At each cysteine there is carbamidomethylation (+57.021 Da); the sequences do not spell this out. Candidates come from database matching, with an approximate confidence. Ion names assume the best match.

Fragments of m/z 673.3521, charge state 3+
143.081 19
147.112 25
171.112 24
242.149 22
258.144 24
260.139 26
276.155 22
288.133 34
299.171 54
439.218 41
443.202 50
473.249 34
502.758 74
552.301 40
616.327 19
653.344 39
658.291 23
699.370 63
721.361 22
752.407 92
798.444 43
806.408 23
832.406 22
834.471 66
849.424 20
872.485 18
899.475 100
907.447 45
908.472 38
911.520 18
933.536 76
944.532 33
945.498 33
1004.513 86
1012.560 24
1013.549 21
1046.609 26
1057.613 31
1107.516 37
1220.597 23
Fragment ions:
| m/z | ion |
|---|---|
| 143.081 | b2 |
| 147.112 | y1 |
| 258.144 | y2-H2O |
| 276.155 | y2 |
| 439.218 | y3 |
| 552.301 | y4 |
| 699.370 | y5 |
| 721.361 | b7 |
| 798.444 | y6 |
| 907.447 | b8 |
| 911.520 | y7 |
| 1107.516 | b10 |
| 1220.597 | b11 |
Putative peptide: AAEQAHLWAELVFLYEK, 0.99
Molecular formula: C96H140N22O26
Error: +1.8 ppm
Bond coverage: 10 of 16
Precursor neutral mass: 2017.034 Da
Order not shown by the fragments: E3-L7, A9-E10

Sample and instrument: The digestion used trypsin. MS/MS on Q Exactive HF-X, fragmentation by HCD.